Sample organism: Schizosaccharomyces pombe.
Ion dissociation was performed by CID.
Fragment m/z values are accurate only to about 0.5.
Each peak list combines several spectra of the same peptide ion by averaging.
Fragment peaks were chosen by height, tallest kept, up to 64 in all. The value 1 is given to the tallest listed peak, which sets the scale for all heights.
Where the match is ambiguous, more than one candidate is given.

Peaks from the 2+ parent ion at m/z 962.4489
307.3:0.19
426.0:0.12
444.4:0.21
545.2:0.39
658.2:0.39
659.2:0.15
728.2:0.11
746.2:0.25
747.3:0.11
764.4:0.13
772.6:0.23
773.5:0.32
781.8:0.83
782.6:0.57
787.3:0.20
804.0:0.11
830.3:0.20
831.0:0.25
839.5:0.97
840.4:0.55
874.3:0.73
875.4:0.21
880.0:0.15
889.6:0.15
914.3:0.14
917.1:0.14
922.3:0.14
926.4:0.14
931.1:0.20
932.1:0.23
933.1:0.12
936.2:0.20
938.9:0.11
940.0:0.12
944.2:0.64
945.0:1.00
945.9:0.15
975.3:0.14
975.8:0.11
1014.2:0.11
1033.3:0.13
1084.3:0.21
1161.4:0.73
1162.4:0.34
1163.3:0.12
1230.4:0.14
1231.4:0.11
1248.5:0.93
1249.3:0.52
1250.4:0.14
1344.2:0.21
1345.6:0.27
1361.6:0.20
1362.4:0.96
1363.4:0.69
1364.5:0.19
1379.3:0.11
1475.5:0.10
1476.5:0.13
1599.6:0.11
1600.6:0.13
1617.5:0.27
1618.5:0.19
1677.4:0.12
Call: FVDSLNSWTSELTHC[Carbamidomethyl]K
Reliability: confident, 99%
Modifications: carbamidomethylation on C15 | Molecular formula: C84H126N22O28S | Calculated mass: 1922.8833 Da | Matched intensity: 55% | Backbone bonds with an ion: 12 of 15 | Protein match: Putative D-3-phosphoglycerate dehydrogenase (SPCC364.07, P87228) | Protein positions: 322-337 | Residues the ladder does not order: F1-V2, T13-H14, C15-K16
Fragment assignments:
- y4, 545.2
- y5, 658.2
- y6, 787.3
- y7, 874.3
- y8, 975.3
- y9, 1161.4
- y10, 1248.5
- y11, 1362.4
- y12, 1475.5
- y13(2+), 781.8
- y14(2+), 839.5
- b14, 1617.5
- y3-18, 426.0
- y10-18, 1230.4
- y14-18(2+), 830.3
- b7-17, 746.2
- b9-17, 1033.3
- b12-18, 1361.6
- b14-18, 1599.6
- b14-17, 1600.6
- b7-17+i, 747.3
- y7+i, 875.4
- y9+i, 1162.4
- y10+i, 1249.3
- y11+i, 1363.4
- b14+i, 1618.5